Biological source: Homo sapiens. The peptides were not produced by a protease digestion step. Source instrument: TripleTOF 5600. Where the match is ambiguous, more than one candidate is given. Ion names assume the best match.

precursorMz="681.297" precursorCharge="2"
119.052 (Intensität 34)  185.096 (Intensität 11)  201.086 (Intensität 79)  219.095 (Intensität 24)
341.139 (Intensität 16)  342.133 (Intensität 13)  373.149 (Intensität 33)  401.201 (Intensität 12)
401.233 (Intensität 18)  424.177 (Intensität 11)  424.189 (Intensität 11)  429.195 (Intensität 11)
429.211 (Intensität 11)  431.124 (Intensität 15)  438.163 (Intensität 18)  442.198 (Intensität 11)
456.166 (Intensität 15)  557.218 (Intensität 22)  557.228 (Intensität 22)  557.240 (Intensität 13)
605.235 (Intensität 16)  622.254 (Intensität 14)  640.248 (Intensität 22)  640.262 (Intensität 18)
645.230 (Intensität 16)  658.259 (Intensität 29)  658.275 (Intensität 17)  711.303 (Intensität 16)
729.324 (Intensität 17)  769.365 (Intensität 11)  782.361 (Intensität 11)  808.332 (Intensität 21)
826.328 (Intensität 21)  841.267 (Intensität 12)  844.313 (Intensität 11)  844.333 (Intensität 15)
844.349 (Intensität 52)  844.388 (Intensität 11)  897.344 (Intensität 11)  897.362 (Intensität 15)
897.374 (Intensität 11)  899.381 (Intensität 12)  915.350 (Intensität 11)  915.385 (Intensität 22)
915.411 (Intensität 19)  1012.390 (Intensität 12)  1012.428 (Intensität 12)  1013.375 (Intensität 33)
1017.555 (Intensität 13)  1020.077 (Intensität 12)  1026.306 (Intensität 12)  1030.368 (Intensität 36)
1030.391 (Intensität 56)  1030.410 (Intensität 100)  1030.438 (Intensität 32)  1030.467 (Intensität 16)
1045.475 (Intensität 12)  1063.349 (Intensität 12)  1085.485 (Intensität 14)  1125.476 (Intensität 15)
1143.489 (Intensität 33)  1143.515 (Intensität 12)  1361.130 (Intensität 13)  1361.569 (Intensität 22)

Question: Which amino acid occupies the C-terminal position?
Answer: A, that is, alanine.

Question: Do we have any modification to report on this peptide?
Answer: No, none.

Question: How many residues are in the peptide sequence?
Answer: Its length is 12 residues.

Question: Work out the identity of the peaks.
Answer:
y2 +EA 219.10
b3 +DPE 342.13
b4 +N 456.17
b5 +T 557.22
b6 +T 658.28
b7 +W 844.35
b8 +A 915.39
b9 +D 1030.41
b10 +I 1143.49
y2-18 201.09
y4-18 429.20
b4-18 438.16
b6-18 640.26
b7-18 826.33
b8-18 897.37
b9-18 1012.39
b9-17 1013.38
b10-18 1125.48
internal WAD 373.15
internal PENTTW 729.32

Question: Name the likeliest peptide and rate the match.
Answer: DPENTTWADIEA
Confidence: very strong